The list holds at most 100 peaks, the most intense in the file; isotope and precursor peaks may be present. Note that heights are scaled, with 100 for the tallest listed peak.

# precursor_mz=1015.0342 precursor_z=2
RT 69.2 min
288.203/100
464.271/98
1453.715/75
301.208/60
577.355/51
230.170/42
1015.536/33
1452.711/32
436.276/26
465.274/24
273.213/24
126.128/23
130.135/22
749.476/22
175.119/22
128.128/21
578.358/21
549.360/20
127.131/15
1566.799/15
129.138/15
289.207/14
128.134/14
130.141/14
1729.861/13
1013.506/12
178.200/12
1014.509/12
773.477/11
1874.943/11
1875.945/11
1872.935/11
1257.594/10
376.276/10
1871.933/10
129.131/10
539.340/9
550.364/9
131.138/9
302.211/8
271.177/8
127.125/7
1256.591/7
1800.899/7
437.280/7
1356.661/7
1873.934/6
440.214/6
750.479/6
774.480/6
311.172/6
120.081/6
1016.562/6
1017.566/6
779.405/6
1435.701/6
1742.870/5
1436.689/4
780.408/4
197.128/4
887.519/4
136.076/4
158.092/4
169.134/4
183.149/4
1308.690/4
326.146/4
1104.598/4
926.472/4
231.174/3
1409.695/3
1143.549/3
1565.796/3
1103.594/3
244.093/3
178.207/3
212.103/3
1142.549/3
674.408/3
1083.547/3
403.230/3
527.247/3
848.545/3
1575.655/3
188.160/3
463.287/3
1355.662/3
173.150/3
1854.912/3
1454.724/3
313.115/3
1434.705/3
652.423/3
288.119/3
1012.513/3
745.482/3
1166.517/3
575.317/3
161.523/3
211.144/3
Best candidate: [+229.1629]-AYLPVNESFGFTADLR
Conf.: 0.99
Molecular formula: C91[13C]4H142N21[15N]O27; Theoretical neutral mass: 2028.0519 Da; Backbone bonds with an ion: 12 of 15; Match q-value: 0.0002; Protein: Elongation factor 2 (Eef2, P58252); Protein positions: 786-801; Species: Mus musculus; Residues whose order the peaks leave open: E7-S8, G10-F11, T12-A13
Fragment ions:
120.081	imm F
126.128	tag reporter
127.125	tag reporter
127.131	tag reporter
128.128	tag reporter
128.134	tag reporter
129.131	tag reporter
129.138	tag reporter
130.135	tag reporter
130.141	tag reporter
131.138	tag reporter
136.076	imm Y
158.092	y1-NH3
169.134	internal-PV-CO
175.119	y1
183.149	internal-LP-CO
197.128	internal-PV
211.144	internal-LP
230.170	intact tag
231.174	intact tag M+1
244.093	internal-NE
271.177	y2-NH3
273.213	a1
288.119	internal-TAD
288.203	y2
289.207	y2 M+1
301.208	b1
302.211	b1 M+1
311.172	internal-PVN
403.230	y3
436.276	a2
437.280	a2 M+1
440.214	internal-PVNE
464.271	b2
465.274	b2 M+1
527.247	internal-PVNES
549.360	a3
550.364	a3 M+1
575.317	y5
577.355	b3
578.358	b3 M+1
674.408	b4
745.482	a5
773.477	b5
774.480	b5 M+1
779.405	y7
780.408	y7 M+1
887.519	b6
926.472	y8
1103.594	b8
1104.598	b8 M+1
1142.549	y10
1143.549	y10 M+1
1256.591	y11
1257.594	y11 M+1
1355.662	y12
1434.705	y13-H2O
1452.711	y13
1565.796	y14

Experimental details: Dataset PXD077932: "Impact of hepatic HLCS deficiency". Organism of origin: Mus musculus. The sample: run type: fraction series; material: liver; genotype: Hlcs floxed; time: 24 h fasted; tmt mix: eGFP-injected control and iCre-injected Hlcs liver knockout; fraction: 7. The protein sample was treated with trypsin for digestion. Peptides were fragmented with HCD and the spectra were recorded on Orbitrap Fusion Lumos.